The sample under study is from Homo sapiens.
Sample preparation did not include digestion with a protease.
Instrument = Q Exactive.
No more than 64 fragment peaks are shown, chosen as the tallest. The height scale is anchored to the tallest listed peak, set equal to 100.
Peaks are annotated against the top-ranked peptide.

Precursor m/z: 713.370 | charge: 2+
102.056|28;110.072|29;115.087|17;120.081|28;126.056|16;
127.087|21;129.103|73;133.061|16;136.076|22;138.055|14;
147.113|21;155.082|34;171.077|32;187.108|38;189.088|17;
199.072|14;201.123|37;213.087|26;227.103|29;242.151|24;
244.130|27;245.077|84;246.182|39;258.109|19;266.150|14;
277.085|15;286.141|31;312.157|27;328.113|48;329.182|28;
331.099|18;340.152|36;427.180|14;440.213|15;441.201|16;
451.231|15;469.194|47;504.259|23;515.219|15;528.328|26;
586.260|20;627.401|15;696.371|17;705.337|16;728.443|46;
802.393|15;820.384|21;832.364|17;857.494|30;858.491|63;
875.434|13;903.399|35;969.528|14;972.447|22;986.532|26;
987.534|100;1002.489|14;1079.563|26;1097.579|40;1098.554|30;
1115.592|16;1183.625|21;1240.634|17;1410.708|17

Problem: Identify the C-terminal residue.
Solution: Alanine, symbol A.

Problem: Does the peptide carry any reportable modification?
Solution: Affirmative: cyclisation to pyroglutamate on the N-terminus.

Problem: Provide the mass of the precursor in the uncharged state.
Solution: The value is 1424.725 Da, the product of (m/z − 1.00728) and 2.

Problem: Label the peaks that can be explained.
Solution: 187.108: y2 +PA, 244.130: y3 +G, 528.328: y5 +RK, 627.401: y6 +V, 728.443: y7 +T, 857.494: y8 +E, 986.532: y9 +E, 199.072: b2 +(pyro)-QS, 312.157: b3 +L, 440.213: b4 +Q, 171.077: a2, 102.056: imm(E)

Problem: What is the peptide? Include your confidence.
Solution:
1. (pyro)-QSLQEETVRKGPA | 99%

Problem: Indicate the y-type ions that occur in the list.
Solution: y2, y3, y5, y6, y7, y8 and y9.

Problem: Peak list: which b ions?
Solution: b2, b3 and b4.